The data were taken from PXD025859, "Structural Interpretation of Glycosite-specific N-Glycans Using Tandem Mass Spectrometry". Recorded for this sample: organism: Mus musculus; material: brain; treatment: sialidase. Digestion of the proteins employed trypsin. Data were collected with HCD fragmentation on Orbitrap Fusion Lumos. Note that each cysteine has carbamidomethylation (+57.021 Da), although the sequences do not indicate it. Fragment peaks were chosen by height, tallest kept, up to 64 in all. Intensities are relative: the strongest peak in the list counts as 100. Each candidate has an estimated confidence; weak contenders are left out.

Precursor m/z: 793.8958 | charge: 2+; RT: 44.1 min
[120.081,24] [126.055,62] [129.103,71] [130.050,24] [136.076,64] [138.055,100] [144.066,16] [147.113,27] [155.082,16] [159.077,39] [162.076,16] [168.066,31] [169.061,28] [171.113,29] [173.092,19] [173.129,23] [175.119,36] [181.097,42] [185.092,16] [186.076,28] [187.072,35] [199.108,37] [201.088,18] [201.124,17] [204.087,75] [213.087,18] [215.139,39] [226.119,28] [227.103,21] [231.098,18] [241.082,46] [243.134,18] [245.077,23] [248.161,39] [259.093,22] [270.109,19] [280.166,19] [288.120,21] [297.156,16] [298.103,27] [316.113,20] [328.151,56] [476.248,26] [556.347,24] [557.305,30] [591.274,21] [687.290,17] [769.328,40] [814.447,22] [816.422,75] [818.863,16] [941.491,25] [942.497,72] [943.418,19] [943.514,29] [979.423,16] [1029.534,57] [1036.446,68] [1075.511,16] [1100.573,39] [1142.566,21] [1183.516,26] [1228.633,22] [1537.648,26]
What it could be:
1. TGEAGAASGAGSLPGEVR 99%
Modifications: none
Elemental formula: C64H107N21O26
Monoisotopic mass: 1585.7696 Da
Mass error: +4.7 ppm
Protein's organism: Mus musculus
Termini: one end was not made by the enzyme
Peak assignments:
[120.081,24] [unknown] [126.055,62] [unknown] [129.103,71] [unknown] [130.050,24] [unknown] [136.076,64] [unknown] [138.055,100] [unknown] [144.066,16] [unknown] [147.113,27] [unknown] [155.082,16] [unknown] [159.077,39] [b2] [162.076,16] [unknown] [168.066,31] [unknown] [169.061,28] [unknown] [171.113,29] [unknown] [173.092,19] [unknown] [173.129,23] [unknown] [175.119,36] [y1] [181.097,42] [unknown] [185.092,16] [unknown] [186.076,28] [unknown] [187.072,35] [unknown] [199.108,37] [unknown] [201.088,18] [unknown] [201.124,17] [unknown] [204.087,75] [unknown] [213.087,18] [unknown] [215.139,39] [unknown] [226.119,28] [unknown] [227.103,21] [unknown] [231.098,18] [unknown] [241.082,46] [unknown] [243.134,18] [unknown] [245.077,23] [unknown] [248.161,39] [unknown] [259.093,22] [unknown] [270.109,19] [b3-H2O] [280.166,19] [unknown] [288.120,21] [b3] [297.156,16] [unknown] [298.103,27] [unknown] [316.113,20] [unknown] [328.151,56] [unknown] [476.248,26] [unknown] [556.347,24] [unknown] [557.305,30] [y5] [591.274,21] [unknown] [687.290,17] [unknown] [769.328,40] [unknown] [814.447,22] [y8] [816.422,75] [unknown] [818.863,16] [unknown] [941.491,25] [unknown] [942.497,72] [y10] [943.418,19] [unknown] [943.514,29] [unknown] [979.423,16] [unknown] [1029.534,57] [y11] [1036.446,68] [unknown] [1075.511,16] [unknown] [1100.573,39] [y12] [1142.566,21] [unknown] [1183.516,26] [unknown] [1228.633,22] [y14] [1537.648,26] [unknown]